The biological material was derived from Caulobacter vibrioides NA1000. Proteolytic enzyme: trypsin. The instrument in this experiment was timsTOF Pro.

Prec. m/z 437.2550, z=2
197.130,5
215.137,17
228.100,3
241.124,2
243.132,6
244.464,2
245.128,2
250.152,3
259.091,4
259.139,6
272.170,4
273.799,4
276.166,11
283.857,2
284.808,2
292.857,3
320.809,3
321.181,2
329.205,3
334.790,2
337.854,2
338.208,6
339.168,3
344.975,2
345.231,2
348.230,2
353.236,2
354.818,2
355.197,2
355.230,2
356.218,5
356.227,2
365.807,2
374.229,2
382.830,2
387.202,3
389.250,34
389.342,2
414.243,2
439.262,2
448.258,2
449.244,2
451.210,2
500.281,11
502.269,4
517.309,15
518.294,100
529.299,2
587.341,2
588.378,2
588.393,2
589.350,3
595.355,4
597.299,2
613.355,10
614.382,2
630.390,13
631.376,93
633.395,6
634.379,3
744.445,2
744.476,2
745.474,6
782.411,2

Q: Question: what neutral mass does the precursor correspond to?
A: With 1.00728 as the proton mass, (m/z − 1.00728) × 2 = 872.495 Da.

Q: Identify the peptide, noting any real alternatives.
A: EILETLR (90%)

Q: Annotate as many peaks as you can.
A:
mz,ion
518.29,y_4
631.38,y_5
389.25,y_3
215.14,a_2
500.28,y_4-H2O
243.13,b_2
338.21,b_3-H2O
356.22,b_3

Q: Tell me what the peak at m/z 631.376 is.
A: The peak at m/z 631.376 comes from y_5, that is, the last 5 residues (LETLR), charge 1+.

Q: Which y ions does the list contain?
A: y3, y4 and y5.

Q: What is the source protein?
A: Signal peptidase I (B7Z12_07145, A0A258D8Y7), residues 19 to 25; it is shared, with other genes numbering 1.

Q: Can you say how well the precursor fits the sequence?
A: Using the theoretical m/z of 437.2556, one obtains an error of -1.5 ppm.